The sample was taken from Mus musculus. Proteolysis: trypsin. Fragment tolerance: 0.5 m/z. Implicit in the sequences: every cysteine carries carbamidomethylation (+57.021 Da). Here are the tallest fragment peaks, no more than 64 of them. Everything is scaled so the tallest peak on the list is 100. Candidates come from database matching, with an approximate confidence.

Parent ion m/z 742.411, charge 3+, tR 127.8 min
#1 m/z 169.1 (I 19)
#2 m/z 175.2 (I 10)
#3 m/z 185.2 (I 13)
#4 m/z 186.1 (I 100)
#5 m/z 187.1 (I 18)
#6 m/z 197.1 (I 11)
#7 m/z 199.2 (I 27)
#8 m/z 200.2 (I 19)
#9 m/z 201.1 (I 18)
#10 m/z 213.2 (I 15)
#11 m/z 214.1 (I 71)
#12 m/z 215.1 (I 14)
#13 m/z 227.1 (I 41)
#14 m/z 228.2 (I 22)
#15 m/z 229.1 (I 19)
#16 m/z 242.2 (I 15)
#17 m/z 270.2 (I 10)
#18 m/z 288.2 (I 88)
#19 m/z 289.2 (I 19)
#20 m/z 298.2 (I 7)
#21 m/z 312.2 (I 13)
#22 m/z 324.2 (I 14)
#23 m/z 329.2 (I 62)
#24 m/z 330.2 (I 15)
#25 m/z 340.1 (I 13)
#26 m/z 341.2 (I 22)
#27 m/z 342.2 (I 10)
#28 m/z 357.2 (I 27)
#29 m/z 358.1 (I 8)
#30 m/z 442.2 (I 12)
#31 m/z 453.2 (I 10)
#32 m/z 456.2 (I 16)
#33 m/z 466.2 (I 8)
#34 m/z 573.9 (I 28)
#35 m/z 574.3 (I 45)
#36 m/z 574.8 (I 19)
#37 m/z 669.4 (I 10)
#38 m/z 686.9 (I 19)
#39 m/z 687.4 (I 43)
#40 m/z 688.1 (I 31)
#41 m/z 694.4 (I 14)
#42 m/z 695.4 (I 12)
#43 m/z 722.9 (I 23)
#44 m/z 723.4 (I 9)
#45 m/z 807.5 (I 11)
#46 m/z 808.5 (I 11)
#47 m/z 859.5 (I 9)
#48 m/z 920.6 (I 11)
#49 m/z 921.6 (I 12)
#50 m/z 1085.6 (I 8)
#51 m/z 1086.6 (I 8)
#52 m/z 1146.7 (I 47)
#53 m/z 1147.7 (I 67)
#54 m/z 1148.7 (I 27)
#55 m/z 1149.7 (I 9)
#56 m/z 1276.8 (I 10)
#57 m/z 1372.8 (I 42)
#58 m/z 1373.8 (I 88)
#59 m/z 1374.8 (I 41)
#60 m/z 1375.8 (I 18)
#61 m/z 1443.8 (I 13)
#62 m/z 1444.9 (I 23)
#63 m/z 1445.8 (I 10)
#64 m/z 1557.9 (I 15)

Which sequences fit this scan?
NVDLQVLAPEPELLYKDLR (very high)

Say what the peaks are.
175.2 [y(1)+]; 186.1 [a(2)+]; 197.1 [b(2)-NH3+]; 214.1 [b(2)+]; 288.2 [y(2)+]; 312.2 [b(3)-NH3+]; 329.2 [b(3)+]; 442.2 [b(4)+]; 573.9 [y(9)++]; 669.4 [b(6)+]; 687.4 [y(11)++]; 694.4 [y(5)+]; 722.9 [y(12)++]; 807.5 [y(6)+]; 920.6 [y(7)+]; 1146.7 [y(9)+]; 1372.8 [y(11)+]; 1443.8 [y(12)+]